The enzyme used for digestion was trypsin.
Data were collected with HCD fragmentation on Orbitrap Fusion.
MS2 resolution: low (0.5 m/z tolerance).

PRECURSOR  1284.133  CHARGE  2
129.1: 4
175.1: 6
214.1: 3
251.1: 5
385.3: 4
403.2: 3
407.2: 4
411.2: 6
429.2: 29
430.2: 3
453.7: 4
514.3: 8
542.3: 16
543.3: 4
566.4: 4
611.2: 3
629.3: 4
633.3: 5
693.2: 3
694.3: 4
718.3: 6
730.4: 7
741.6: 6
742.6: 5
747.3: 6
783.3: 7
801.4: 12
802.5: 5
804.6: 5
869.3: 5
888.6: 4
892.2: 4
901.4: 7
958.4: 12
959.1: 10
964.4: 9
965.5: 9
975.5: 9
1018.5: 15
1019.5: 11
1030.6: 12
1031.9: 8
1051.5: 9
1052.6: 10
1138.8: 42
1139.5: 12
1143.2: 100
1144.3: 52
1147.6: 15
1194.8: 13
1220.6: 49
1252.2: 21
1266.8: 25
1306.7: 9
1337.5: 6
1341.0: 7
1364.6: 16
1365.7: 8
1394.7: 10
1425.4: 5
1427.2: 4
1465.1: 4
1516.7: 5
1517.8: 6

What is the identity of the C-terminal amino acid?
Lysine, i.e. K.

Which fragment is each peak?
975.5 -> y(7), 1306.7 -> y(10), 1516.7 -> y(12), 1138.8 -> y(19)++, 429.2 -> b(3), 542.3 -> b(4), 629.3 -> b(5), 730.4 -> b(6), 801.4 -> b(7), 964.4 -> b(8), 1051.5 -> b(9), 129.1 -> y(1)-H2O, 958.4 -> y(7)-NH3, 411.2 -> b(3)-H2O, 611.2 -> b(5)-H2O, 783.3 -> b(7)-H2O, 514.3 -> a(4), 430.2 -> b(3) M+1, 543.3 -> b(4) M+1

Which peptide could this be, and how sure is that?
- YQHLSTAYSPITTETQREWQK 99%